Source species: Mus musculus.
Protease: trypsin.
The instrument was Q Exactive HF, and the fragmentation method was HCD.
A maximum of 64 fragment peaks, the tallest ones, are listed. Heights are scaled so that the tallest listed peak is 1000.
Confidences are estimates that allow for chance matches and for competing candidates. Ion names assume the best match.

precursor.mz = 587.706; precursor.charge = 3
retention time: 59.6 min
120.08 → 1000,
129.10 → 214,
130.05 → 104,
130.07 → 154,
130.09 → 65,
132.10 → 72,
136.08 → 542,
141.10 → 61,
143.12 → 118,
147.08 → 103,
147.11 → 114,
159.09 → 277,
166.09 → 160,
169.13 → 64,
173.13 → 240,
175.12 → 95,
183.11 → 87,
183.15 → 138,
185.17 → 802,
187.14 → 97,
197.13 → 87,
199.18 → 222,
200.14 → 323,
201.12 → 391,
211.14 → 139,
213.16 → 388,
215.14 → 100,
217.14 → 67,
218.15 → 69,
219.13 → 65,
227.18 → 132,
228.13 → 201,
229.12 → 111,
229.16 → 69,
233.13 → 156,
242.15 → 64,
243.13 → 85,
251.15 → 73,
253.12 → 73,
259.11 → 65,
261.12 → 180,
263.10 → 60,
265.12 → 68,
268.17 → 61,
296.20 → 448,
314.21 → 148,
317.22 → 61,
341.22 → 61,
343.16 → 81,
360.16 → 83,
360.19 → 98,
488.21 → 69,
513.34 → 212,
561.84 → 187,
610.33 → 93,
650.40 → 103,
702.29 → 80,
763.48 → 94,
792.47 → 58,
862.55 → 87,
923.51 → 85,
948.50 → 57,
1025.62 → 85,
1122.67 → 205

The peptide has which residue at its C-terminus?
Residue: lysine (K).

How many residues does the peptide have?
Number of residues: 16.

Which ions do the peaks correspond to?
147.11 = y1 +K, 218.15 = y2 +A, 317.22 = y3 +V, 513.34 = y5 +PV, 650.40 = y6 +H, 763.48 = y7 +L, 862.55 = y8 +V, 1025.62 = y9 +Y, 1122.67 = y10 +P, 561.84 = y10^2, 213.16 = b2 +LV, 129.10 = y1-H2O, 130.09 = y1-NH3, 200.14 = y2-H2O, 201.12 = y2-NH3, 185.17 = a2, 296.20 = int(PVV), 314.21 = int(ISL), 360.19 = int(PYV), 610.33 = int(PYVLH), 136.08 = imm(Y)

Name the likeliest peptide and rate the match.
  LVISLLPYVLHPVVAK, confident, 99%

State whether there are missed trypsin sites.
None.

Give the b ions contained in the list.
b2.

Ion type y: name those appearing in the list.
y1, y2, y3, y5, y6, y7, y8, y9 and y10.